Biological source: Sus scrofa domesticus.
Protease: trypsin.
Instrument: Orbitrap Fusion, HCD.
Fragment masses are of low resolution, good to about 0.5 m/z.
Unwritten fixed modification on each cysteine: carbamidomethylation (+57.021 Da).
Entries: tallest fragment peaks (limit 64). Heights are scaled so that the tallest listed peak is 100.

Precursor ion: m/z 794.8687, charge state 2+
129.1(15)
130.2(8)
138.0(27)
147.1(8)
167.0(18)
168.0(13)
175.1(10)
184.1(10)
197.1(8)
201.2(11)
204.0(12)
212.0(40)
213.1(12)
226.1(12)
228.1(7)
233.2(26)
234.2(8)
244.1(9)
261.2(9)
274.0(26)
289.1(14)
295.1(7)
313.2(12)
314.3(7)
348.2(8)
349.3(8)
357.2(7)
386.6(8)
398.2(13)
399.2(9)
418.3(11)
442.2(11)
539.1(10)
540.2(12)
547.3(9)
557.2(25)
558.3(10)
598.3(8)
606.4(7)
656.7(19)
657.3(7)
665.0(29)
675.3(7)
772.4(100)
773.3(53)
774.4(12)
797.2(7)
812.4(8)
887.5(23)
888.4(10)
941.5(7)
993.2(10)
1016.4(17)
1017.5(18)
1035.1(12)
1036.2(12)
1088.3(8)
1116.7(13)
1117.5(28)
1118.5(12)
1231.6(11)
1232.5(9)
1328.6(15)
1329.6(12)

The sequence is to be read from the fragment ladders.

The precursor is at m/z 794.8687, its charge is 2+, and its neutral mass is 1587.723 Da.

y ions, from the C-terminus, starting at water plus a proton (19.018):
y1 175.1: +156.1 = R
y2 289.1: +114.0 = N
y3 418.3: +129.2 = E
y4 547.3: +129.0 = E
y5 675.3: +128.0 = K/Q
y6 772.4: +97.1 = P
y7 887.5: +115.1 = D
y8 1016.4: +128.9 = E
y9 1117.5: +101.1 = T
y10 1231.6: +114.1 = N
y11 1328.6: +97.0 = P
From the last y ion to the whole peptide (MH+): 260.1 = possibly E + M, or F + L/I, or L/I + M(+15.99), or P + Y (order not shown)

Combined: (260.1 Da)PNTEDP(K/Q)EENR. These steps give only the mass of each gap.

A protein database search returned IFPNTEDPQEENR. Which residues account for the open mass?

IF accounts for the 260.1 gap (calc. 260.152).
Its calculated mass is 1587.717 Da, and the precursor gives 1587.723.

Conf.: 99%
Peak identities: y1 at 175.1, y2 at 289.1, y3 at 418.3, y4 at 547.3, y5 at 675.3, y6 at 772.4, y6++ at 386.6, y7 at 887.5, y8 at 1016.4, y9 at 1117.5, y10 at 1231.6, y11 at 1328.6, y11++ at 665.0, b2 at 261.2, y5-H2O at 657.3, a2 at 233.2, y6 isotope at 773.3, y7 isotope at 888.4, y9 isotope at 1118.5, y10 isotope at 1232.5, y11 isotope at 1329.6